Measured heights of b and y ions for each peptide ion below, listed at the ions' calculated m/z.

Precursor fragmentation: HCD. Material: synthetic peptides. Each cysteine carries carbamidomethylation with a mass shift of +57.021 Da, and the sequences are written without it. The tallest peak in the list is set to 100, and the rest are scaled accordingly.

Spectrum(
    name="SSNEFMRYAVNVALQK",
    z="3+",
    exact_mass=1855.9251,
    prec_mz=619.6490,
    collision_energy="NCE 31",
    peaks=[(147.113, 30, "y1+"), (175.071, 27, "b2+"), (275.171, 23, "y2+"), (289.114, 5, "b3+"), (388.255, 24, "y3+"), (418.157, 8, "b4+"), (426.687, 4, "b7++"), (459.293, 51, "y4+"), (558.361, 24, "y5+"), (581.341, 18, "y10++"), (646.861, 52, "y11++"), (672.404, 61, "y6+"), (720.395, 90, "y12++"), (771.472, 26, "y7+"), (784.916, 51, "y13++"), (841.938, 100, "y14++"), (885.454, 16, "y15++"), (1005.573, 5, "y9+"), (1086.467, 18, "b9+")]
)

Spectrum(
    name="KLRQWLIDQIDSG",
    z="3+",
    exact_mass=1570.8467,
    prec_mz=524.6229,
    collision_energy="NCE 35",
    peaks=[(163.071, 100, "y2+"), (242.186, 2, "b2+"), (278.098, 11, "y3+"), (356.716, 4, "b5++"), (398.287, 4, "b3+"), (413.258, 33, "b6++"), (469.800, 35, "b7++"), (526.346, 2, "b4+"), (527.314, 83, "b8++"), (591.343, 92, "b9++"), (647.885, 10, "b10++"), (705.399, 26, "b11++"), (712.425, 6, "b5+"), (825.509, 15, "b6+"), (938.593, 12, "b7+"), (1053.620, 12, "b8+"), (1181.679, 5, "b9+")]
)

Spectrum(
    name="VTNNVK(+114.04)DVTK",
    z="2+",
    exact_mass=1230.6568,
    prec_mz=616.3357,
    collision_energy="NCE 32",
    peaks=[(147.113, 23, "y1+"), (201.123, 35, "b2+"), (248.160, 27, "y2+"), (347.229, 13, "y3+"), (429.209, 21, "b4+"), (459.256, 10, "y7++"), (462.256, 32, "y4+"), (516.278, 16, "y8++"), (566.801, 34, "y9++"), (704.394, 100, "y5+"), (803.462, 51, "y6+"), (885.442, 10, "b7+"), (917.505, 50, "y7+"), (1031.548, 84, "y8+"), (1132.596, 27, "y9+")]
)

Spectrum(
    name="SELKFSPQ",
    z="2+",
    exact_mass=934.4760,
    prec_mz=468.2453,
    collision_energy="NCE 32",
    peaks=[(147.076, 25, "y1+"), (217.082, 53, "b2+"), (244.129, 100, "y2+"), (330.166, 6, "b3+"), (331.161, 21, "y3+"), (458.261, 5, "b4+"), (478.230, 4, "y4+"), (605.329, 9, "b5+"), (606.325, 23, "y5+"), (692.361, 37, "b6+"), (719.409, 41, "y6+"), (789.414, 2, "b7+"), (848.451, 2, "y7+")]
)

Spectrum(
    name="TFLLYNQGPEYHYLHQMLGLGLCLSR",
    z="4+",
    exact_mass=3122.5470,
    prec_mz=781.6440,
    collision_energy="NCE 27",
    peaks=[(175.119, 3, "y1+"), (249.123, 100, "b2+"), (262.151, 3, "y2+"), (362.207, 58, "b3+"), (375.235, 3, "y3+"), (475.292, 8, "b4+"), (535.266, 9, "y4+"), (624.334, 2, "y11++"), (638.355, 3, "b5+"), (648.350, 7, "y5+"), (654.334, 3, "y16+++"), (692.863, 8, "y12++"), (697.349, 2, "y17+++"), (705.371, 34, "y6+"), (729.699, 4, "y18+++"), (748.707, 14, "y19+++"), (791.393, 4, "y20+++"), (818.455, 8, "y7+"), (829.407, 27, "y21+++"), (830.937, 3, "y14++"), (870.425, 2, "b14++"), (875.477, 34, "y8+"), (880.456, 3, "b7+"), (883.762, 85, "y22+++"), (899.466, 11, "y15++"), (921.456, 59, "y23+++"), (959.151, 49, "y24+++"), (980.998, 5, "y16++"), (988.561, 17, "y9+"), (1094.046, 20, "y18++"), (1119.601, 11, "y10+"), (1122.556, 36, "y19++"), (1153.557, 2, "b19++"), (1186.586, 3, "y20++"), (1243.607, 7, "y21++"), (1247.660, 4, "y11+"), (1325.139, 4, "y22++")]
)

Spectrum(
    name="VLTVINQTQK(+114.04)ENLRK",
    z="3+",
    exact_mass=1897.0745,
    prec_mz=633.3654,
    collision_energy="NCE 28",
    peaks=[(147.113, 2, "y1+"), (213.160, 14, "b2+"), (303.214, 2, "y2+"), (314.207, 5, "b3+"), (413.276, 1, "b4+"), (530.341, 1, "y4+"), (565.817, 2, "y8++"), (629.847, 3, "y9++"), (659.383, 2, "y5+"), (686.868, 21, "y10++"), (743.410, 41, "y11++"), (792.944, 23, "y12++"), (843.468, 100, "y13++"), (900.010, 14, "y14++"), (901.521, 2, "y6+"), (1029.580, 2, "y7+"), (1130.628, 3, "y8+"), (1372.729, 2, "y10+")]
)

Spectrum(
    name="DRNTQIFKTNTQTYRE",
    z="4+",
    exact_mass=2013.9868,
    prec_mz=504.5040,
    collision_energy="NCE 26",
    peaks=[(148.060, 33, "y1+"), (308.146, 33, "b5++"), (467.225, 50, "y3+"), (487.226, 33, "b4+"), (568.273, 100, "y4+"), (609.815, 33, "b10++"), (615.284, 67, "b5+"), (644.320, 67, "y10++"), (660.339, 17, "b11++"), (700.862, 50, "y11++")]
)

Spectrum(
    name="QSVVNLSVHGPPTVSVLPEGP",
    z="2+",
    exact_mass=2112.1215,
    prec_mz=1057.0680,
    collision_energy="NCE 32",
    peaks=[(116.071, 5, "y1+"), (173.092, 17, "y2+"), (216.098, 3, "b2+"), (302.135, 7, "y3+"), (315.166, 5, "b3+"), (399.187, 100, "y4+"), (414.235, 3, "b4+"), (512.271, 15, "y5+"), (528.278, 1, "b5+"), (641.362, 2, "b6+"), (658.852, 2, "b13++"), (708.386, 1, "b14++"), (751.902, 3, "b15++"), (964.521, 6, "b9+"), (1021.543, 9, "b10+"), (1415.764, 2, "b14+"), (1472.774, 1, "y15+"), (1502.796, 2, "b15+"), (1585.858, 2, "y16+"), (1601.865, 7, "b16+"), (1714.949, 15, "b17+")]
)

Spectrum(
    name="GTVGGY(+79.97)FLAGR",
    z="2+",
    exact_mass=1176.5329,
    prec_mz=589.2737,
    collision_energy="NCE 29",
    peaks=[(159.076, 5, "b2+"), (175.119, 2, "y1+"), (232.140, 9, "y2+"), (258.145, 2, "b3+"), (303.178, 11, "y3+"), (315.166, 3, "b4+"), (416.262, 5, "y4+"), (432.194, 5, "y7++"), (460.705, 14, "y8++"), (510.239, 30, "y9++"), (560.763, 1, "y10++"), (563.330, 9, "y5+"), (806.360, 7, "y6+"), (863.381, 25, "y7+"), (920.403, 100, "y8+"), (1019.471, 10, "y9+")]
)

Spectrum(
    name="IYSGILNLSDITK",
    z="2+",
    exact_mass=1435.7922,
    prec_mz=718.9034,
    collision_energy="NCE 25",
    peaks=[(147.113, 4, "y1+"), (248.160, 10, "y2+"), (277.155, 51, "b2+"), (361.245, 4, "y3+"), (364.187, 13, "b3+"), (421.208, 16, "b4+"), (452.261, 1, "y8++"), (476.271, 8, "y4+"), (508.803, 1, "y9++"), (534.292, 21, "b5+"), (563.304, 19, "y5+"), (580.830, 15, "y11++"), (647.376, 8, "b6+"), (662.361, 17, "y12++"), (676.388, 13, "y6+"), (761.419, 3, "b7+"), (790.430, 38, "y7+"), (874.503, 3, "b8+"), (903.515, 65, "y8+"), (961.535, 1, "b9+"), (1016.599, 8, "y9+"), (1073.620, 22, "y10+"), (1076.562, 2, "b10+"), (1160.652, 100, "y11+"), (1189.646, 1, "b11+"), (1323.715, 10, "y12+")]
)

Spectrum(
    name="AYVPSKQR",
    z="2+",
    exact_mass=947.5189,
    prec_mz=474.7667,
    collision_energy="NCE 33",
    peaks=[(175.119, 7, "y1+"), (235.108, 45, "b2+"), (308.182, 31, "y5++"), (334.176, 2, "b3+"), (357.716, 6, "y6++"), (431.272, 2, "y3+"), (518.305, 10, "y4+"), (615.357, 100, "y5+"), (714.426, 13, "y6+")]
)